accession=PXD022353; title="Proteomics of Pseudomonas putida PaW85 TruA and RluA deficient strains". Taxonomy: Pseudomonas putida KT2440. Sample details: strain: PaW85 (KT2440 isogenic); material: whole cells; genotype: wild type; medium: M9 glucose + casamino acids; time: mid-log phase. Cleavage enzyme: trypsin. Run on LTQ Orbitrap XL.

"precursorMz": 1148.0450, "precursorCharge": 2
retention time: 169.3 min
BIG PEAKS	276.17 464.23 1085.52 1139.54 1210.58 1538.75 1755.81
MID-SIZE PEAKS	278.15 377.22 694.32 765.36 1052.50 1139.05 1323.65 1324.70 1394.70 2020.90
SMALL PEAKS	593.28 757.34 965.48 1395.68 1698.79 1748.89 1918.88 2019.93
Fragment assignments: y2 +MK 278.15, y3 +W 464.23, y4 +E 593.28, y5 +T 694.32, y6 +A 765.36, y8 +SL 965.48, y9 +S 1052.50, y10 +S 1139.54, y11 +A 1210.58, y12 +I 1323.65, y13 +A 1394.70, y15 +GS 1538.75, y16 +C[+57.0215] 1698.79, y17 +G 1755.81, y18 +Y 1918.88, y19 +T 2019.93, b2 +FK 276.17, b3 +T 377.22, b6 +YGC[+57.0215] 757.34, b10 1085.52, prec-18^2 1139.05
Proposed sequence: FKTYGC[+57.0215]GSAIASSSLATEWMK, 99%
Chemical formula: C101H155N25O32S2
Taxon: Pseudomonas putida
Residues whose order the peaks leave open: F1-K2, G7-S8, S14-L15, M20-K21